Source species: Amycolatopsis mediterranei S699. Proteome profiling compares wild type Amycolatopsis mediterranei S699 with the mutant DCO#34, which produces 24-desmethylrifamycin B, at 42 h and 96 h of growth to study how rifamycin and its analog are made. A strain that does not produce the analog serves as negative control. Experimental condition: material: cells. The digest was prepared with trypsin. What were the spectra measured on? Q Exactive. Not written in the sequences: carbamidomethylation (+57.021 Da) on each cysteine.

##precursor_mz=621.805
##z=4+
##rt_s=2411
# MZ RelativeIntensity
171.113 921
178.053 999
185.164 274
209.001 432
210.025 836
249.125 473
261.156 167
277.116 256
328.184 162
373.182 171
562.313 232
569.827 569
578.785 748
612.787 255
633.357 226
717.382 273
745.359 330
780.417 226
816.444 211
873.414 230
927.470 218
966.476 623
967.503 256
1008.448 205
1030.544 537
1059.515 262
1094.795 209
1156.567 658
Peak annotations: b(2) (171.113); y(7)(3+) (249.125); y(3) (261.156); y(7)(2+) (373.182); y(11)(2+) (578.785); y(7) (745.359); y(8) (873.414); y(10) (1059.515); y(11) (1156.567)
Peptide: VAIWGNHSATQYPSVQHAEFGGK, 0.90
Modifications: none; Share of listed intensity explained: 36%; Source protein: Malate dehydrogenase (mdh, A0A9R0NYX6)